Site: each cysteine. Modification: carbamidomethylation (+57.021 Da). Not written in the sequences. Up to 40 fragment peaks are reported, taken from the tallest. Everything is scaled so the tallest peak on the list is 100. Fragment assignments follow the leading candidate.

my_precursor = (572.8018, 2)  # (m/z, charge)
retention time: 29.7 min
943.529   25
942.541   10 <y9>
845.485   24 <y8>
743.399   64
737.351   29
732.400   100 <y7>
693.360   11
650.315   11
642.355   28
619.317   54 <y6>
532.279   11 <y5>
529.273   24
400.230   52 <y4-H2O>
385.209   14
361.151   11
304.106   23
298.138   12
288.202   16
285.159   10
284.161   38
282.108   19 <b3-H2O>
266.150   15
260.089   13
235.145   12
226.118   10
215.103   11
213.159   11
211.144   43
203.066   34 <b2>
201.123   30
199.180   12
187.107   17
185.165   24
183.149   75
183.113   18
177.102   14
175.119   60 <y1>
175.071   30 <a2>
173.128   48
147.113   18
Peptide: DSPILSNSGVR
Estimated confidence: very high
Calculated mass: 1143.5884 Da
Precursor error: +0.6 ppm
Bonds covered: 6 of 10
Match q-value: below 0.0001
Observed mass: 1143.589 Da
Order not shown by the fragments: D1-S2, N7-V10

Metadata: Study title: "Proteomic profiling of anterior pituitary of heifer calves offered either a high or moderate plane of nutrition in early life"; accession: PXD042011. Sample source (organism): Bos taurus. Frozen pituitary tissue was bead-homogenised and the protein extracted, then digested with the PreOmics iST kit. Label-free LC-MS/MS used an M-Class UPLC coupled to a Q Exactive HF-X in random order. Proteins were quantified with MaxQuant. Conditions of this sample: material: anterior pituitary; time: 21 weeks of age. Enzyme: trypsin. Ion dissociation was performed by HCD.